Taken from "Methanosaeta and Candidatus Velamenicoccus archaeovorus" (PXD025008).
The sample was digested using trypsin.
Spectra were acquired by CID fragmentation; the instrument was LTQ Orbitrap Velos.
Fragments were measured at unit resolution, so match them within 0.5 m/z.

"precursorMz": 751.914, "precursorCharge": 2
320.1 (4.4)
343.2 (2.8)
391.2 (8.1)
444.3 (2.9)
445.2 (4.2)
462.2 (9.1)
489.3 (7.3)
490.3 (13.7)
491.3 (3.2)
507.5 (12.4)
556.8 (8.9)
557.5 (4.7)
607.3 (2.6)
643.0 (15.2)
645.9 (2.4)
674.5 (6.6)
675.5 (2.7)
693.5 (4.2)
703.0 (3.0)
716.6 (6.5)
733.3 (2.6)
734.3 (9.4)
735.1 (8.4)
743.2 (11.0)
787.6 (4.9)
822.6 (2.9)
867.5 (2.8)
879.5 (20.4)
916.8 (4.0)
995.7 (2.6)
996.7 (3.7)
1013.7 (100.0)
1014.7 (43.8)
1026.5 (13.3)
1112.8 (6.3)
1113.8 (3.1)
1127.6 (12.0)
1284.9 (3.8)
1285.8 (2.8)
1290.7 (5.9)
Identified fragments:
- y4, 489.3
- y6 +AN, 674.5
- y7 +I, 787.6
- y8 +E, 916.8
- y9 +P, 1013.7
- y9 2+, 507.5
- y10 +V, 1112.8
- y10 2+, 556.8
- y12 +GD, 1284.9
- y12 2+, 643.0
- b4, 391.2
- b5 +V, 490.3
- y9-H2O, 995.7
- a5, 462.2
- precursor-H2O 2+, 743.2
- b5 isotope, 491.3
- y6 isotope, 675.5
- y9 isotope, 1014.7
- y10 isotope, 1113.8
- y12 isotope, 1285.8
Putative peptide: AFGDVPEIANTLKK
Probability correct: 99%
Modifications: none
Formula: C68H111N17O21
Calculated monoisotopic mass: 1501.8140 Da
Explained intensity: 69%
Cleavages seen: 7 of 13
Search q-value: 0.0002